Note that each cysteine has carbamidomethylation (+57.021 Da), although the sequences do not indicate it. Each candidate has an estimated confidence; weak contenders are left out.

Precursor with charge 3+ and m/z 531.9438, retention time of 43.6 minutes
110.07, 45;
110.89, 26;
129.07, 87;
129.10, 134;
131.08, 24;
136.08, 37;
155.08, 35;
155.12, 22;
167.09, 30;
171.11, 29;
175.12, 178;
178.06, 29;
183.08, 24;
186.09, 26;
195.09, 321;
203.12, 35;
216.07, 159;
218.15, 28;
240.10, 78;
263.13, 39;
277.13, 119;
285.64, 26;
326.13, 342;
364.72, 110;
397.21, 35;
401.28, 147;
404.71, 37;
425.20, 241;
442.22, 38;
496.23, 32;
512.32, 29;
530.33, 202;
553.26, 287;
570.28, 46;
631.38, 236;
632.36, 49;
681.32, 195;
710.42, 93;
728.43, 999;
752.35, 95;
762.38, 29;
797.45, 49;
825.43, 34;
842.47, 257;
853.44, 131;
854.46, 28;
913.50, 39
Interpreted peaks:
175.12 y1
401.28 y3
530.33 y4
631.38 y5
728.43 y6
364.72 y6 2+
842.47 y7
913.50 y8
195.09 b2
326.13 b3
425.20 b4
553.26 b5
277.13 b5 2+
681.32 b6
752.35 b7
512.32 y4-H2O
710.42 y6-H2O
167.09 a2
397.21 a4
186.09 AN internal
496.23 HMVQ internal
110.07 immonium H
Ranked matches:
1) GHMVQQANPTELLR, probability 99%
Modifications: none
Calculated mass: 1592.8093 Da
Share of listed intensity explained: 76%
Backbone bonds with an ion: 11 of 13
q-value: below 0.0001
Taxon: Streptococcus mutans
Residues the ladder does not order: G1-H2

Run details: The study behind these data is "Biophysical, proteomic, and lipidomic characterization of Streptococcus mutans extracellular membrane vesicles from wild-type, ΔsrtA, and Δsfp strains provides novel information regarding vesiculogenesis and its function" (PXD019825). Taxonomy: Streptococcus mutans serotype C. Sample conditions: material: cytoplasmic membrane; medium: Terleckyj defined medium; genotype: srtA deletion. Digestion enzyme: trypsin. Tandem mass spectra were obtained on Q Exactive HF.